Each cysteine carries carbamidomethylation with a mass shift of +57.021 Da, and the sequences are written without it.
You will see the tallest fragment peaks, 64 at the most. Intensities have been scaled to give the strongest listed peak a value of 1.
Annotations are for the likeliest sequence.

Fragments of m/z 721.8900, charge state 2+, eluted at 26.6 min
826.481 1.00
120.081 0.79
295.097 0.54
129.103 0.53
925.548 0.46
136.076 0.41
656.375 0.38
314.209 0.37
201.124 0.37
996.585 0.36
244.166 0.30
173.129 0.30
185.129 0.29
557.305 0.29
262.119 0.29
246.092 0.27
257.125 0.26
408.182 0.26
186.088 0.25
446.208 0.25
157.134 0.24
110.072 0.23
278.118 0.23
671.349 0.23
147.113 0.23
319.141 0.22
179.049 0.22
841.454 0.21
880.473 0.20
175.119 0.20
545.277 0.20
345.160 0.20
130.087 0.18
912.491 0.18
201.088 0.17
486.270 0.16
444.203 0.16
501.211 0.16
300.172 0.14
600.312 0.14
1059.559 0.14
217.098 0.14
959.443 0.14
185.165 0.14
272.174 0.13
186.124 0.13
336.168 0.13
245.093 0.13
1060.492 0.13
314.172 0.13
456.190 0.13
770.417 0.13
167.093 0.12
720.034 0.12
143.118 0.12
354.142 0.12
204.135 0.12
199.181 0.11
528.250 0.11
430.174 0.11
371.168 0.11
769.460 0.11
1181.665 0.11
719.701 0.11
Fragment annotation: 120.08 (immonium F), 129.10 (y1-H2O), 130.09 (y1-NH3), 147.11 (y1), 244.17 (y2), 245.09 (b2-NH3), 257.13 (GQA internal), 262.12 (b2), 319.14 (b3), 371.17 (NGQA internal), 430.17 (b4-NH3), 486.27 (y4), 501.21 (b5-NH3), 557.31 (y5), 656.38 (y6), 769.46 (y7), 826.48 (y8), 925.55 (y9), 996.59 (y10), 1181.67 (y12)
Candidates:
#1 FNGQAVGIVANQPK (almost certain, 99%)
Chemical formula: C64H103N19O19
Calculated monoisotopic mass: 1441.7678 Da
Precursor error: -1.6 ppm
Matched intensity: 42%
Bond coverage: 11 of 13
Neutral mass: 1441.765 Da
Order not shown by the fragments: F1-N2, N11-Q12

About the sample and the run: The sample: organism: mouse cecal microbiota; treatment: 100% U-13C glucose labelling; medium: deoxygenated M9 medium with 0.3 g/L sodium thioglycolate; setting: anaerobic incubation. Digestion: trypsin. The peptide ions were fragmented by HCD; the mass spectrometer was Orbitrap Fusion Lumos.